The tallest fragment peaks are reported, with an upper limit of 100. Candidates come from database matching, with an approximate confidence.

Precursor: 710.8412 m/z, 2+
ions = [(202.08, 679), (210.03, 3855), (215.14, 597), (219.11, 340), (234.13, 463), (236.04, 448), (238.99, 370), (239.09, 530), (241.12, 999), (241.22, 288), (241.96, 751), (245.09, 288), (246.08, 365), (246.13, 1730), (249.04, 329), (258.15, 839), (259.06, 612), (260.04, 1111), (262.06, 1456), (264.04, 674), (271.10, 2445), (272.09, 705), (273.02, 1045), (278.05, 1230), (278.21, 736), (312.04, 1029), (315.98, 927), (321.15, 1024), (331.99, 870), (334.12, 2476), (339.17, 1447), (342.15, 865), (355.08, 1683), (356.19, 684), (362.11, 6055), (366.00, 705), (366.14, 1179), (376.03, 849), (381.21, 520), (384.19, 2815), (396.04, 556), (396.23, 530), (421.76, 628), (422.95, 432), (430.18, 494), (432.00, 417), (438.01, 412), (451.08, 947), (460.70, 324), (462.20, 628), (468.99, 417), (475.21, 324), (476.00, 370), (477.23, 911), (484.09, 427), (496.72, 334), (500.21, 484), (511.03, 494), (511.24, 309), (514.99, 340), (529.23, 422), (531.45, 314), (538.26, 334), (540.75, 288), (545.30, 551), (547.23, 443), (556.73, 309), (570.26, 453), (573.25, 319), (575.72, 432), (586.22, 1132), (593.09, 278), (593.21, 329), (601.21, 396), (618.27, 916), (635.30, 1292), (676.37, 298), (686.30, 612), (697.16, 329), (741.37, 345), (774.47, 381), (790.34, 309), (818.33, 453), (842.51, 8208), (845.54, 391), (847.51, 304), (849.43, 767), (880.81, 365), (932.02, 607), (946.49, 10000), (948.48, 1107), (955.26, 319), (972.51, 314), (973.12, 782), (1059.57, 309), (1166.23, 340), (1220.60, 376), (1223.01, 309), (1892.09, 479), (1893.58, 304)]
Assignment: SNC[+57.0215]LPTISANSEK (confidence 99%)
PTMs: carbamidomethylation on C3
Molecular formula: C57H97N17O23S
Mass error: +1.0 ppm
Intensity explained: 26%
Cleavages seen: 6 of 12
Measured neutral mass: 1419.668 Da
Order not fixed by the main ion series: S1-N2, T6-I7, S8-A9, N10-K13
Fragment assignments: 202.08 (b2) | 258.15 (y2-H2O) | 334.12 (a3) | 362.11 (b3) | 477.23 (y4) | 618.27 (y6-NH3) | 635.30 (y6) | 849.43 (y8) | 946.49 (y9) | 1059.57 (y10)

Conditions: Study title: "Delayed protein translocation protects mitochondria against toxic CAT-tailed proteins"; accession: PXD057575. Organism(s): Saccharomyces cerevisiae. Sample conditions: material: cells; treatment: GFP-Trap pull-down of NS-mtGFP; medium: SLac-Ura with 0.5% galactose; time: 20 h growth; extract: on-bead tryptic digest. The proteins were cleaved with trypsin. Instrument | impact II. These are deconvoluted peaks, so an ion of higher charge, the precursor included, can appear at its 1+ m/z.